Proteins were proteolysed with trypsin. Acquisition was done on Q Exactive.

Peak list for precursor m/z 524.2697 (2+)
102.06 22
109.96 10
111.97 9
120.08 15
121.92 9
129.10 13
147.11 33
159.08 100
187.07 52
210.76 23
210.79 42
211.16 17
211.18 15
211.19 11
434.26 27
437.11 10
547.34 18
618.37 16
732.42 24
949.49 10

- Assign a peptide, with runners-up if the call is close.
  - DAENALSSLK - 99%

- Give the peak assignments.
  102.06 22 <E immonium>
109.96 10 <n/a>
111.97 9 <n/a>
120.08 15 <n/a>
121.92 9 <n/a>
129.10 13 <y1-H2O>
147.11 33 <y1>
159.08 100 <a2>
187.07 52 <b2>
210.76 23 <n/a>
210.79 42 <n/a>
211.16 17 <n/a>
211.18 15 <n/a>
211.19 11 <n/a>
434.26 27 <y4>
437.11 10 <n/a>
547.34 18 <y5>
618.37 16 <y6>
732.42 24 <y7>
949.49 10 <n/a>

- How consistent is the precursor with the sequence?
  We calculate m/z 524.2695, so the error is +0.4 ppm.

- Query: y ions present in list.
  y1, y4, y5, y6 and y7.

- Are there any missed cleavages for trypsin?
  No.

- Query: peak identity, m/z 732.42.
  It is y7 at m/z 732.42: the last 7 residues (NALSSLK), charge 1+.